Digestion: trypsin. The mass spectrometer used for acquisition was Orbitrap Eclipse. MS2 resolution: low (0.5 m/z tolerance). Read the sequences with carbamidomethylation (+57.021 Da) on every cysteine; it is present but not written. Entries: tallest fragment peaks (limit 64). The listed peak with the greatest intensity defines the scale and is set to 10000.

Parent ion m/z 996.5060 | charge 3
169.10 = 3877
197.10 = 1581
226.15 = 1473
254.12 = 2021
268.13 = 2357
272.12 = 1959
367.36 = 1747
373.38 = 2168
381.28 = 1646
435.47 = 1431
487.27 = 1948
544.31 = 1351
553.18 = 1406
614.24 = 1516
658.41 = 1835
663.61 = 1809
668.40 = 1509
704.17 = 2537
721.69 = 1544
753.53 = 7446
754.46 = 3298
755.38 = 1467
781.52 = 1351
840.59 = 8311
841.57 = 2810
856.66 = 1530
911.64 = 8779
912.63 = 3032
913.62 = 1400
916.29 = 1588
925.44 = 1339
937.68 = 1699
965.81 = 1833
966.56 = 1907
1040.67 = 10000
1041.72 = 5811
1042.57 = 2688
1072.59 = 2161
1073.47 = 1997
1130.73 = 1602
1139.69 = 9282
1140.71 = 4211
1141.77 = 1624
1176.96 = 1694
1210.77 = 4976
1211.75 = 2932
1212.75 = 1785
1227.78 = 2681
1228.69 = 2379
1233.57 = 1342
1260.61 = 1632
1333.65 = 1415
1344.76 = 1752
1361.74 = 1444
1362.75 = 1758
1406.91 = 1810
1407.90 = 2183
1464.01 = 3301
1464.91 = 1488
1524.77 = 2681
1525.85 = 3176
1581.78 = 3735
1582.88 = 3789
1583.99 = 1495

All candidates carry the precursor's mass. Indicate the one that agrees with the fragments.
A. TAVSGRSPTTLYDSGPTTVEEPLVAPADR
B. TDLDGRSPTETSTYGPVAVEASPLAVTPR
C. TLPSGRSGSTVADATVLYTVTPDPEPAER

B. b and y ion matches: 3 for A, 18 for B and 4 for C.

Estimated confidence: near certain, 99%
Peak labels: y2 or y5++ (272.12); y3 or b7++ (373.38); b6 (658.41); y14++ (704.17); y7 (753.53); y7 isotope (754.46); y8 (840.59); y8 isotope (841.57); y9 (911.64); y9 isotope (912.63); y10 (1040.67); y10 isotope (1041.72); b10 (1072.59); y11 (1139.69); y11 isotope (1140.71); y12 (1210.77); y12 isotope (1211.75); b12 (1260.61); b13-NH3 (1344.76); b13 (1361.74); y14 (1406.91); y15 (1464.01); y15 isotope (1464.91); b14 (1524.77); b14 isotope (1525.85); b15 (1581.78); b15 isotope (1582.88)